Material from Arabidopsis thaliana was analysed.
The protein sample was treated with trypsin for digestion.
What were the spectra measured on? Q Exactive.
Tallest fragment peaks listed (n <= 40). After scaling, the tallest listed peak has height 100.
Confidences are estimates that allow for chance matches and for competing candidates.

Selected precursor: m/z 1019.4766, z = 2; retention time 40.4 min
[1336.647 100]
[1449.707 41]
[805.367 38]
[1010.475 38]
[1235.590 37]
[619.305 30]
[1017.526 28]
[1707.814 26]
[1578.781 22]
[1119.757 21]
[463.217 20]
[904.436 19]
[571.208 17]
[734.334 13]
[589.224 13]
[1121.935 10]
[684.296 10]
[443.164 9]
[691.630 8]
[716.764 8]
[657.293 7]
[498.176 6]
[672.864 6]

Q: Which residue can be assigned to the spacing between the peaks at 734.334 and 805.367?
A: The step is 71.033; alanine (A) has residue mass 71.037 and matches it.

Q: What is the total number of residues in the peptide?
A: 19 residues long.

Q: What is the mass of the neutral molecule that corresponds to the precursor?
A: 2036.939 Da = 2 × (m/z − 1.00728).

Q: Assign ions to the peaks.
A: y_13+ = 1336.647, y_14+ = 1449.707, y_8+ = 805.367, precursor-H2O++ = 1010.475, y_12+ = 1235.590, y_6+ = 619.305, y_10+ = 1017.526, y_16+ = 1707.814, y_15+ = 1578.781, y_4+ = 463.217, y_9+ = 904.436, b_5-H2O+ = 571.208, y_7+ = 734.334, b_5+ = 589.224, b_6-H2O+ = 684.296, b_4-NH3+ = 443.164

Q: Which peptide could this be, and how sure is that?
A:
1) QMAEEITSMLVADGVSNDK, probability 0.99

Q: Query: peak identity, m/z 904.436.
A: m/z 904.436 is labelled y_9+, which refers to the last 9 residues (VADGVSNDK), charge 1+.